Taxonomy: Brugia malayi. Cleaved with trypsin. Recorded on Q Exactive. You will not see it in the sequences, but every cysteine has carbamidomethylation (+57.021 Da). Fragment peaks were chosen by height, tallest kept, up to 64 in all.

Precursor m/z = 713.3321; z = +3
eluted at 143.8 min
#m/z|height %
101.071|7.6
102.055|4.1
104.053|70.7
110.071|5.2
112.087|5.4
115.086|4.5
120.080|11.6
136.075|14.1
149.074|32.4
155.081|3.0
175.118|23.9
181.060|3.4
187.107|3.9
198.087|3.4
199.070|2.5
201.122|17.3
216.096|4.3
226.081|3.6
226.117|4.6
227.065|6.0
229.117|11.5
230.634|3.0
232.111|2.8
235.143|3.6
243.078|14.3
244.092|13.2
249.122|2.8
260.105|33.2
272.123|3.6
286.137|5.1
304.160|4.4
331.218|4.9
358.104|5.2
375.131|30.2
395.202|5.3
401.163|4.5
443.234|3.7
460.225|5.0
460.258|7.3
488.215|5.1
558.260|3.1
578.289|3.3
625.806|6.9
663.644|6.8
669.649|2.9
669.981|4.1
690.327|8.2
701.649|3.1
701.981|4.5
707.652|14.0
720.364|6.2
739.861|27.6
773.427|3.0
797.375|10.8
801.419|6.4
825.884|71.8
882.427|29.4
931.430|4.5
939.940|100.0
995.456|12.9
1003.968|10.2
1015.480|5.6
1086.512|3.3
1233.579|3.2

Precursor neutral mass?
In daltons, 2136.974, from (m/z − 1.00728) × 3.

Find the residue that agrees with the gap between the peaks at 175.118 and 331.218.
Delta = 156.100; match: arginine (R) (residue mass 156.101).

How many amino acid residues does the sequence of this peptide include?
The peptide has 18 residues.

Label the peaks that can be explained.
mz,ion
175.118,y1 +R
331.218,y2 +R
460.258,y3 +E
230.634,y3++
625.806,y10++
690.327,y11++ +E
739.861,y12++ +V
797.375,y13++ +D
825.884,y14++ +G
882.427,y15++ +I
939.940,y16++ +D
1003.968,y17++ +Q
669.649,y17+++
260.105,b2 +MQ
375.131,b3 +D
488.215,b4 +I
443.234,y3-NH3
558.260,y4-NH3
1015.480,y8-NH3
1086.512,y9-NH3
1233.579,y10-NH3
931.430,y16-NH3++
995.456,y17-NH3++
243.078,b2-NH3
358.104,b3-NH3
232.111,a2
707.652,p-NH3+++
198.087,SQ-H2O internal
201.122,DI-CO internal
216.096,SQ internal
229.117,DI internal
244.092,QD internal
272.123,GDV internal
286.137,DIG internal
401.163,DIGD internal
101.071,imm(Q)
102.055,imm(E)
104.053,imm(M)
112.087,imm(R-NH3)
120.080,imm(F)
669.981,y17+++ isotope

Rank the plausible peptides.
MQDIGDVEFASQLEDERR
Confidence: 99%
Lower-ranked matches: nothing close